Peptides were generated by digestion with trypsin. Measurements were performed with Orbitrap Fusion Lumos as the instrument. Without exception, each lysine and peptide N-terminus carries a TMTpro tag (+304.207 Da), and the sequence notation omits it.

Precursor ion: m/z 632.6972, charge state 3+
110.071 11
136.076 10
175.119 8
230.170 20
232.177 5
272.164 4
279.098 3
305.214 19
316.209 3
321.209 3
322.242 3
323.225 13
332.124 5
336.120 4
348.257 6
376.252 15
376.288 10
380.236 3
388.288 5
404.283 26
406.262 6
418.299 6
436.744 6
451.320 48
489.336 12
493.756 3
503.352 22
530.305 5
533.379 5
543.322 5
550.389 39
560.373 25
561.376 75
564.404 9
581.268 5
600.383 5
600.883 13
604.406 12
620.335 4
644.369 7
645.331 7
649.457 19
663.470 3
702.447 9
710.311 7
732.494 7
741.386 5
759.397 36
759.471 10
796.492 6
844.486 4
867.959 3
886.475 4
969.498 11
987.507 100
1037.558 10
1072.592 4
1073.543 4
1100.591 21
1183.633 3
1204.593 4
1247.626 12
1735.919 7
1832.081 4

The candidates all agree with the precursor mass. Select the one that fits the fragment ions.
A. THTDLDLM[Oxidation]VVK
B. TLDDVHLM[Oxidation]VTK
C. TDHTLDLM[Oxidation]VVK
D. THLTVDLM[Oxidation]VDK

Option A, THTDLDLM[Oxidation]VVK.

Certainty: 0.99
Peak annotations: 451.32 is y1+ | 550.39 is y2+ | 649.46 is y3+ | 796.49 is y4+ | 406.26 is b1+ | 543.32 is b2+ | 272.16 is b2++ | 644.37 is b3+ | 759.40 is b4+ | 436.74 is b5++ | 987.51 is b6+ | 1100.59 is b7+ | 1247.63 is b8+ | 732.49 is y4-CH4SO+ | 741.39 is b4-H2O+ | 969.50 is b6-H2O+ | 1183.63 is b8-CH4SO+ | 1072.59 is a7+ | 110.07 is immonium H | 305.21 is cleaved tag